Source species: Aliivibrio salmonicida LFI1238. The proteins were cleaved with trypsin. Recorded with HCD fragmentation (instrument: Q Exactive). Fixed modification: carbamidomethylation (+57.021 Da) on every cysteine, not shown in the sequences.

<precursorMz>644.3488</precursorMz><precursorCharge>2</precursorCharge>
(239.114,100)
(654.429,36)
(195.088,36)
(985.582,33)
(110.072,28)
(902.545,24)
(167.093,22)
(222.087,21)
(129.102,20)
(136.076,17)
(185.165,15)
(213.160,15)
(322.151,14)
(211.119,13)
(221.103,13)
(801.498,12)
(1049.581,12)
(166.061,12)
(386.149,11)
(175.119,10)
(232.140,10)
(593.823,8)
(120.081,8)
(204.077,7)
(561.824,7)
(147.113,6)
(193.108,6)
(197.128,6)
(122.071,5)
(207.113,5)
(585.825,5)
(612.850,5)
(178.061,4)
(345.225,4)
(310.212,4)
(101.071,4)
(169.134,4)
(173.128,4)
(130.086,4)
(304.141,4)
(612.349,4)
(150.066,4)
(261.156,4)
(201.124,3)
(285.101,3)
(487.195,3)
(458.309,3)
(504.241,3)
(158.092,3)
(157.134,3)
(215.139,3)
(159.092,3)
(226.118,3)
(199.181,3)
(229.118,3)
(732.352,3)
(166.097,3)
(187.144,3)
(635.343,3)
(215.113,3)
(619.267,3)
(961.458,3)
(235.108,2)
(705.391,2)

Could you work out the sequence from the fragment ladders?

Neutral precursor mass: 1286.683 Da, from m/z 644.3488 at charge 2+.

y ladder, read from the C-terminal end, beginning with water plus a proton (19.018):
y1 175.119: +156.101 = R
y2 232.140: +57.021 = G
y3 345.225: +113.085 = L/I
y4 458.309: +113.084 = L/I
y6 654.429: +196.120 = a gap consistent with P + V
y7 801.498: +147.069 = F
y8 902.545: +101.047 = T
y9 1049.581: +147.036 = M(+15.99)
Intact peptide (MH+) less the final y ion: 238.11 = a gap consistent with H + T

b-ion series, N-terminus onward, starting at 1.007 (a proton):
b2 239.114: +238.107 = a gap consistent with H + T
b3 386.149: +147.035 = M(+15.99)
b4 487.195: +101.046 = T

Putting the steps together: <238.107>M[+15.9949]TF<196.120>LLGR. This is not a full sequence. Leu and Ile weigh the same, so both are written L.

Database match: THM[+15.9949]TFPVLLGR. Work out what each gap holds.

238.107 Da is TH, whose residues add up to 238.107.
196.120 Da is PV, whose residues add up to 196.121.
Calculated mass 1286.681 Da; observed 1286.683 Da.

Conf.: confident, 99%
Explained peaks:
b(2): 239.114
y(6): 654.429
y(9)-CH4SO: 985.582
H immonium: 110.072
y(8): 902.545
internal VL-CO: 185.165
internal VL: 213.160
b(3)-CH4SO: 322.151
a(2): 211.119
b(2)-H2O: 221.103
y(7): 801.498
y(9): 1049.581
b(3): 386.149
y(1): 175.119
y(2): 232.140
y(10)++: 593.823
F immonium: 120.081
y(10)-CH4SO++: 561.824
internal PV: 197.128
parent-CH4SO++ M+1: 612.850
y(3): 345.225
internal PVL: 310.212
internal PV-CO: 169.134
parent-CH4SO++: 612.349
internal HM[+15.9949]: 285.101
b(4): 487.195
y(4): 458.309
y(1)-NH3: 158.092
parent-H2O++: 635.343
y(2)-NH3: 215.113